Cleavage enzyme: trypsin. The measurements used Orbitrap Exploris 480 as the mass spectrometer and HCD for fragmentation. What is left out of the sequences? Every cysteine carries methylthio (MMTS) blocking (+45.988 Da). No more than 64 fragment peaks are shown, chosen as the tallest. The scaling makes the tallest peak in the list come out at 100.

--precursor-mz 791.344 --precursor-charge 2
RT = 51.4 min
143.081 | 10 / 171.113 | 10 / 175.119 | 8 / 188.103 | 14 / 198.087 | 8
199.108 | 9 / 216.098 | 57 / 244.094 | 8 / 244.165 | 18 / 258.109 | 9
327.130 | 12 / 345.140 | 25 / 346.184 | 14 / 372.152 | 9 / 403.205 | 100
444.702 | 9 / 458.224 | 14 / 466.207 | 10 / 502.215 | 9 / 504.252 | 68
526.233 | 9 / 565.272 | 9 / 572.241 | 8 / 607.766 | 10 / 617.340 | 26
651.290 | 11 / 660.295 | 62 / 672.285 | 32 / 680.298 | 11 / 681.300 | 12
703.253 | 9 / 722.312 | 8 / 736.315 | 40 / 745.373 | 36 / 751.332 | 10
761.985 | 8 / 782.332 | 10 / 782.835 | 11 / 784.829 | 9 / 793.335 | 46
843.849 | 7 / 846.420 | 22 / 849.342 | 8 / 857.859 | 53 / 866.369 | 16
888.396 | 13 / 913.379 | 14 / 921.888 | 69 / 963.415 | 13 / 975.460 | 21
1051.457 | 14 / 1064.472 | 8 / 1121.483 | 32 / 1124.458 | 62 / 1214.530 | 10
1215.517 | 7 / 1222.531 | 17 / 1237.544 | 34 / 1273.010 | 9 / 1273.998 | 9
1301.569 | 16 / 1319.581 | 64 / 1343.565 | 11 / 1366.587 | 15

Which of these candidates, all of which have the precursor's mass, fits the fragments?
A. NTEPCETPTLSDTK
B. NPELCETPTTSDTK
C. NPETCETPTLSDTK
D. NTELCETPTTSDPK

Best fit: D

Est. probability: 99%
Explained peaks: a2 = 188.103; b2-H2O = 198.087; b2 = 216.098; y2 = 244.165; b3-H2O = 327.130; b3 = 345.140; b4 = 458.224; internal PTTSD = 502.215; y7 = 745.373; parent-H2O++ = 782.332; parent-NH3++ = 782.835; y8 = 846.420; y9 = 975.460; y10 = 1124.458; y11 = 1237.544; y12 = 1366.587